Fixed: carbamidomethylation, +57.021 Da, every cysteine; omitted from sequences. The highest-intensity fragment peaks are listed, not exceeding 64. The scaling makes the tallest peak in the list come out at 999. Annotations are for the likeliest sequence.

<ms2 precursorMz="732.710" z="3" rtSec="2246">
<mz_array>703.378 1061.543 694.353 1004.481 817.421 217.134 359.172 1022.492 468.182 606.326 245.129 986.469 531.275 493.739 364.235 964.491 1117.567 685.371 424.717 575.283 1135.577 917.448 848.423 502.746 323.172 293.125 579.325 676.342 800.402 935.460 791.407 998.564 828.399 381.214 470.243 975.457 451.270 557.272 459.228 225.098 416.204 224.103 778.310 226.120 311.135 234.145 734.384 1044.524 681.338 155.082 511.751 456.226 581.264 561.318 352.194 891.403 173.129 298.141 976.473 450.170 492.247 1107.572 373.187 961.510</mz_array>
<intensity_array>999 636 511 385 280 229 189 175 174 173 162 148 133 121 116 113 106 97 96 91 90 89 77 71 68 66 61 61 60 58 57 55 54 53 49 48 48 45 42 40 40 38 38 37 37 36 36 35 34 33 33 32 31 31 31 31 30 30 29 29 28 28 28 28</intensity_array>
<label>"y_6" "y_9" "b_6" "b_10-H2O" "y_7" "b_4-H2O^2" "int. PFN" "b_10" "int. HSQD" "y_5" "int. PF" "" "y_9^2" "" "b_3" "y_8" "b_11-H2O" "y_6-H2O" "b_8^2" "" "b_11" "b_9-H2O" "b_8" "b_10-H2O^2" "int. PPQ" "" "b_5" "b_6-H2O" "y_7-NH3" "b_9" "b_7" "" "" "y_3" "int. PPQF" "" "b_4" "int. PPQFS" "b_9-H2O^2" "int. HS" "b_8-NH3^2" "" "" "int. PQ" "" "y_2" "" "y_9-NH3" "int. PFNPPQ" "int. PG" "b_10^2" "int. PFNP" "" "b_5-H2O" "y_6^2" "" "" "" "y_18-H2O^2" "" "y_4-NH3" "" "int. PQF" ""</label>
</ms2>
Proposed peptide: LIHSQDPGSSIPFNPPQFSK - 99%
Modifications: none; Matched intensity: 86%; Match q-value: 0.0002; Precursor neutral mass: 2195.108 Da

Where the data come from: The sample originates from Sus scrofa domesticus. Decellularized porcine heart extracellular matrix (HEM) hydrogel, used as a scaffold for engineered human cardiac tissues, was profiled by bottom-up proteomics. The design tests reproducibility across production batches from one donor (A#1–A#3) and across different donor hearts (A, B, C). Sample conditions: material: decellularized heart extracellular matrix hydrogel. The sample was digested using trypsin. Tandem mass spectra were obtained on Q Exactive HF by means of HCD fragmentation.